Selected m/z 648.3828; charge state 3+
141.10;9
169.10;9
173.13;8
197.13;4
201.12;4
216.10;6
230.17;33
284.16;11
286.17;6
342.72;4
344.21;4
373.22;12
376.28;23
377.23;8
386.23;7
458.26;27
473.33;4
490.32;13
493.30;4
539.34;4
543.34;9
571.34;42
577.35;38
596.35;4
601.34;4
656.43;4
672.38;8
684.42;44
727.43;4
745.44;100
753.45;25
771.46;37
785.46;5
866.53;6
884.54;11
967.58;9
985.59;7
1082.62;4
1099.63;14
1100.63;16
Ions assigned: 376.28 y1 +K(tmt); 490.32 y2 +N; 577.35 y3 +S; 745.44 y5 +PA; 373.22 y5(2+); 344.21 b1 +(tmt)-N; 458.26 b2 +N; 571.34 b3 +L; 684.42 b4 +L; 771.46 b5 +S; 884.54 b6 +L; 985.59 b7 +T; 1099.63 b8 +N; 727.43 y5-H2O; 753.45 b5-H2O; 866.53 b6-H2O; 967.58 b7-H2O; 543.34 a3; 656.43 a4; 141.10 int(PA-CO); 169.10 int(PA); 173.13 int(LS-CO); 197.13 int(VP); 201.12 int(LS); 216.10 int(TN); 230.17 cleaved tag; 1100.63 b8+i
Hits:
* (tmt)-NNLLSLTNVPASNK(tmt) | 0.99
Elemental formula: C79[13C]8H149N21[15N]2O26; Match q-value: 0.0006; Observed mass: 1942.127 Da; Order not shown by the fragments: P10-A11

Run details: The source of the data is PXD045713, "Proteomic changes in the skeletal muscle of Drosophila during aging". Species of origin: Drosophila melanogaster. Sample conditions: run type: fraction series; strain: w1118; material: thorax (skeletal muscle), male; mixed conditions: age 1 week and 8 weeks; fraction: 7. The protease used was trypsin. Spectra were recorded on Orbitrap Fusion using HCD fragmentation.